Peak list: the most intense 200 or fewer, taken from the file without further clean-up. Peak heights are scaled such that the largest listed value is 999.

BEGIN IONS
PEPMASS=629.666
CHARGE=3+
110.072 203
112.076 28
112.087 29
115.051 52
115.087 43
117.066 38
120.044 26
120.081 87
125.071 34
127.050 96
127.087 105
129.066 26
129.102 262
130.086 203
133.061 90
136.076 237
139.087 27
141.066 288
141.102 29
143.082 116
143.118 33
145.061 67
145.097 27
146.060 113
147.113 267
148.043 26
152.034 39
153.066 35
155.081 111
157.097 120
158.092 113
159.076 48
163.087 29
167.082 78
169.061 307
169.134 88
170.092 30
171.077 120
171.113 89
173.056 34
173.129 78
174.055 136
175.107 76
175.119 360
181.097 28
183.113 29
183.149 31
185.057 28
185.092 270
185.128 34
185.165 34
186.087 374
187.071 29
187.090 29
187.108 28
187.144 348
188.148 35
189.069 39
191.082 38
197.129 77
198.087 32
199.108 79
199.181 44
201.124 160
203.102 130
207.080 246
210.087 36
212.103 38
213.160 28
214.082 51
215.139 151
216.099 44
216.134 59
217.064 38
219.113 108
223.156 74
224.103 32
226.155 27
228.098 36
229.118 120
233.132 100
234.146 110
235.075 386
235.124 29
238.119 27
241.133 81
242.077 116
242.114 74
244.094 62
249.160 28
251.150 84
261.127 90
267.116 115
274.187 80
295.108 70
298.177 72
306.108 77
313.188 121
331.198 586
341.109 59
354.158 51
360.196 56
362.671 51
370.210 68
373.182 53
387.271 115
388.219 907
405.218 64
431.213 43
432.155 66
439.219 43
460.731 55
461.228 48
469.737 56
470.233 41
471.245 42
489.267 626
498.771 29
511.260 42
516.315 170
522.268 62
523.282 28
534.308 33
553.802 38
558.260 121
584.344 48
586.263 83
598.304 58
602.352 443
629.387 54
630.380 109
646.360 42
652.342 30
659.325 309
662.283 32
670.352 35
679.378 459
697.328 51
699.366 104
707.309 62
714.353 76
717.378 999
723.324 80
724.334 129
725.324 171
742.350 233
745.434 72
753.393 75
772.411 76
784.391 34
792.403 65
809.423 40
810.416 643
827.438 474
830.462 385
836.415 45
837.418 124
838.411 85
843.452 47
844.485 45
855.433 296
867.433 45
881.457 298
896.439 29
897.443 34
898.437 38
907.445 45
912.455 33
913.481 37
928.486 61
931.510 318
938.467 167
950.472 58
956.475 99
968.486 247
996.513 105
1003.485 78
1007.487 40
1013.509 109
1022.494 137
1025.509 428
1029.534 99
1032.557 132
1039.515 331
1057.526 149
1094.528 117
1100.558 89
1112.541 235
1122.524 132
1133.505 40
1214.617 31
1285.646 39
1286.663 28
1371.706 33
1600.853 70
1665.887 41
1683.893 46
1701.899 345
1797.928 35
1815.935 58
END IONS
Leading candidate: ANTDRPSITTIDLTGPSK
Conf.: 0.99
Mods: none; Formula: C79H135N23O30; Backbone bonds with an ion: 15 of 17; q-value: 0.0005; From protein: Probable ATP-dependent RNA helicase DDX23 (LOC118262377, A0A2H1VT46); Residues the ladder does not order: D4-R5, P6-S7
Fragment matches: 147.113: y1 | 234.146: y2 | 331.198: y3 | 388.219: y4 | 489.267: y5 | 602.352: y6 | 717.378: y7 | 830.462: y8 | 931.510: y9 | 1032.557: y10 | 1600.853: y15 | 1701.899: y16 | 1815.935: y17 | 186.087: b2 | 558.260: b5 | 742.350: b7 | 855.433: b8 | 956.475: b9 | 1057.526: b10 | 1285.646: b12 | 129.102: y1-18 | 130.086: y1-17 | 216.134: y2-18 | 313.188: y3-18 | 157.097: y3-18(2+) | 370.210: y4-18 | 584.344: y6-18 | 699.366: y7-18 | 1683.893: y16-18 | 1797.928: y17-18 | 169.061: b2-17 | 724.334: b7-18 | 725.324: b7-17 | 362.671: b7-18(2+) | 837.418: b8-18 | 838.411: b8-17 | 938.467: b9-18 | 469.737: b9-18(2+) | 1039.515: b10-18 | 158.092: a2 | 714.353: a7 | 827.438: a8 | 928.486: a9 | 1029.534: a10 | 127.087: int(GP-28) | 141.066: int(TG-18) | 155.081: int(GP) | 159.076: int(TG) | 167.082: int(PS-18) | 173.129: int(SI-28) | 175.107: int(TT-28) | 183.113: int(SI-18) | 185.092: int(PS) | 187.144: int(IT-28) | 197.129: int(IT-18) | 198.087: int(NT-18) | 201.124: int(SI) | 203.102: int(TT) | 215.139: int(IT) | 216.099: int(NT) | 224.103: int(GPS-18) | 229.118: int(ID) | 242.114: int(GPS) | 298.177: int(PSI) | 373.182: int(TDR) | 431.213: int(TTID) | 470.233: int(TDRP) | 112.087: R-17 immonium | 187.090: b2 13C | 188.148: int(IT-28) 13C

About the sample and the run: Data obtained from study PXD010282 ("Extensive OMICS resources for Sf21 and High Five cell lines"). The study's record names Spodoptera frugiperda and Trichoplusia ni. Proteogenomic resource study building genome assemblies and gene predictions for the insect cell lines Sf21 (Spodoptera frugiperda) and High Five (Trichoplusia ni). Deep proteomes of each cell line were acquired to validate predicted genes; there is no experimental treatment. For digestion, trypsin was used. The software merged each recognised isotope cluster into one peak at charge 1.